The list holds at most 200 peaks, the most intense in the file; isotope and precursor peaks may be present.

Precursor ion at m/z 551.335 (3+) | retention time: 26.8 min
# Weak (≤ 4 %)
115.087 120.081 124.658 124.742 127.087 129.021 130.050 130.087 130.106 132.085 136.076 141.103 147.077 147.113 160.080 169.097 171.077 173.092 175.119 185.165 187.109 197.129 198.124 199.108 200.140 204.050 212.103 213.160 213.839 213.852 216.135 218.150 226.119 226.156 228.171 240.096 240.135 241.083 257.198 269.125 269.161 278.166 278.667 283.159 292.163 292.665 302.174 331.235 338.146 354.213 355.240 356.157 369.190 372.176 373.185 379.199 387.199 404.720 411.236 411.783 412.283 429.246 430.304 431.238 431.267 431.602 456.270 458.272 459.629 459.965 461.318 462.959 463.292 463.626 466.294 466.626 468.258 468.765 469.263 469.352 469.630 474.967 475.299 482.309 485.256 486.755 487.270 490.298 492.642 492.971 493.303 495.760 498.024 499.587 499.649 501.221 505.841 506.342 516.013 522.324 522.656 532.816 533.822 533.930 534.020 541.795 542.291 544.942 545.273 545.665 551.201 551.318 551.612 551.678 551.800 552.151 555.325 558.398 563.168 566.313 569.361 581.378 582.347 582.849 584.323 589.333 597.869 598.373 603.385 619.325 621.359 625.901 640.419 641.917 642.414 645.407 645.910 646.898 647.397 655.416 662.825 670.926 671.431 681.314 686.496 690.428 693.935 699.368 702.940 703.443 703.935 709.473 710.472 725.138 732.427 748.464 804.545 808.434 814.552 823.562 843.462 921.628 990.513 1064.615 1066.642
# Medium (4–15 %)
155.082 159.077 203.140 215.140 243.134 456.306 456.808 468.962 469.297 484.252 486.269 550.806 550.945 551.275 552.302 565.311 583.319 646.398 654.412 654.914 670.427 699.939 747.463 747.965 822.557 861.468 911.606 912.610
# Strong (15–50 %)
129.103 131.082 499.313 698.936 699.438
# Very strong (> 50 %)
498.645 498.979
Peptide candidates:
1. SAPGGGSKVPQKKVKLA	99%
Calculated mass: 1650.9781 Da
Matched intensity: 54%
Protein match: Nucleophosmin (NPM1, P06748)
Taxon: Homo sapiens
Residues the ladder does not order: G6-K8, L16-A17
Ion assignments:
mz,ion
131.082,a2
132.085,a2 isotope
159.077,b2
160.080,b2 isotope
203.140,y2
212.103,internal-PGG
226.119,internal-APG
269.125,internal-PGGG
331.235,y3
354.213,internal-PQK
356.157,internal-PGGGS
430.304,y4
456.306,y8^2
456.808,y8^2 isotope
466.294,y14^3
466.626,y14^3 isotope
469.352,internal-KVKL
482.309,internal-PQKK
484.252,internal-PGGGSK
485.256,internal-PGGGSK isotope
498.645,y15^3
498.979,y15^3 isotope
499.313,y15^3 2nd isotope
499.649,y15^3 3rd isotope
505.841,y9^2
506.342,y9^2 isotope
522.324,y16^3
522.656,y16^3 isotope
545.665,parent-NH3^3
558.398,y5
581.378,internal-PQKKV
641.917,y12^2
642.414,y12^2 isotope
670.427,y13^2
670.926,y13^2 isotope
671.431,y13^2 2nd isotope
686.496,y6
690.428,y14-NH3^2
698.936,y14^2
699.438,y14^2 isotope
699.939,y14^2 2nd isotope
709.473,internal-PQKKVK
710.472,internal-PQKKVK isotope
747.463,y15^2
747.965,y15^2 isotope
748.464,y15^2 2nd isotope
814.552,y7
911.606,y8
912.610,y8 isotope

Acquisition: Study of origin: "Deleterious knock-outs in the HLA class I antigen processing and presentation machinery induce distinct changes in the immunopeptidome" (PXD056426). Organism(s): Homo sapiens. The sample: strain: HAP1; material: cultured cells; extract: HLA class I immunopeptides (W6/32 immunoprecipitation). Which protease was used? None; the peptides were measured undigested. Setup: Q Exactive HF, HCD.